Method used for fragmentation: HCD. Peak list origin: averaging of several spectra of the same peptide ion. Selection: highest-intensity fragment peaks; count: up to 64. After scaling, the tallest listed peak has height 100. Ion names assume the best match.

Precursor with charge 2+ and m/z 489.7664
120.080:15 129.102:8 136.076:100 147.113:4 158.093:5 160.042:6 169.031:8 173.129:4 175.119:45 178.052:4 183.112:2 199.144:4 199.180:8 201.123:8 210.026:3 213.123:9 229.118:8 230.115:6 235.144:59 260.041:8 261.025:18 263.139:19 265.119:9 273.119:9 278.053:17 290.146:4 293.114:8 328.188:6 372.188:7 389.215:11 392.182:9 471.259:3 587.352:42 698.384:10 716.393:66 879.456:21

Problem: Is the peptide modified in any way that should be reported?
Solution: None.

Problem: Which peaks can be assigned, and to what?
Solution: imm(Y) at 136.076 | y1-NH3 at 158.093 | y1 at 175.119 | VV internal at 199.144 | EV-CO internal at 201.123 | EV internal at 229.118 | a2 at 235.144 | b2 at 263.139 | YE-CO internal at 265.119 | y2-NH3 at 273.119 | y2 at 290.146 | YE internal at 293.114 | EVV internal at 328.188 | y3-NH3 at 372.188 | y3 at 389.215 | b3 at 392.182 | y4-NH3 at 471.259 | y5 at 587.352 | y6-H2O at 698.384 | y6 at 716.393 | y7 at 879.456

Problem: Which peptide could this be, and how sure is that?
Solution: {"VYEVVVDR": "secure"}

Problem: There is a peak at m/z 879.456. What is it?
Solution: m/z: 879.456 | Ion: y7 | Description: the last 7 residues (YEVVVDR), charge 1+

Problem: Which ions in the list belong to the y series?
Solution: y1, y2, y3, y5, y6 and y7.

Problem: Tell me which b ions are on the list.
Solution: b2 and b3.